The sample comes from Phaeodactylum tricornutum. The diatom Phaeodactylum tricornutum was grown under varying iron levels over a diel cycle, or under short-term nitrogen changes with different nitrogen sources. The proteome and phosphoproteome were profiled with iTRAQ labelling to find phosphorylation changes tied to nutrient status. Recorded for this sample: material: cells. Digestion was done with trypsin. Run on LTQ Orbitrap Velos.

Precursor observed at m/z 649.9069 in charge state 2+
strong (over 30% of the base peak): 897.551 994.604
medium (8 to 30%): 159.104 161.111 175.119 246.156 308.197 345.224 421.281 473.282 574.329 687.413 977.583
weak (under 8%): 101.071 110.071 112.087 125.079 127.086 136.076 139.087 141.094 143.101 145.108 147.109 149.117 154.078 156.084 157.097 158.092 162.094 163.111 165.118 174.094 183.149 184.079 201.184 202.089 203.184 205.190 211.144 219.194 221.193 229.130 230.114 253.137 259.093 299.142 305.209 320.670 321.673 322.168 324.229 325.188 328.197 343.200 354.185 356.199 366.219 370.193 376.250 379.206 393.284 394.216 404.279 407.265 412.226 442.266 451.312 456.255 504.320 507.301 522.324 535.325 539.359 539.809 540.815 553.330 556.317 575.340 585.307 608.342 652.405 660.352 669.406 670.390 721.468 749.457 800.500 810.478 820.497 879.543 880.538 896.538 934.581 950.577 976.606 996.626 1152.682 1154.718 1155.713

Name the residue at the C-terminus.
R, arginine.

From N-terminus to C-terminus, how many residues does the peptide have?
It contains 9 residues.

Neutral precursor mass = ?
It is 1297.799 Da, since (m/z − 1.00728) × 2 gives that value.

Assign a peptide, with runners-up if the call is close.
[+304.2054]-PPILTQVAR, very high, 99%

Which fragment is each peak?
y1 at 175.119; y2 at 246.156; y3 at 345.224; y4 at 473.282; y5 at 574.329; y6 at 687.413; y7 at 800.500; y8 at 897.551; y1-NH3 at 158.092; y2-NH3 at 229.130; y3-NH3 at 328.197; y4-NH3 at 456.255; y5-H2O at 556.317; y6-H2O at 669.406; y6-NH3 at 670.390; y8-H2O at 879.543; internal PIL at 324.229; internal LTQ-H2O at 325.188; internal LTQ at 343.200; internal LTQV at 442.266; internal PILTQ at 553.330; internal PILTQV at 652.405; immonium Q at 101.071; immonium R-NH3 at 112.087

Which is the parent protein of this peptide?
Uncharacterized protein (PTTT1_LOCUS5838, A0A8J9SNZ0), residues 2 to 10.

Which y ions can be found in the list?
y1, y2, y3, y4, y5, y6, y7 and y8.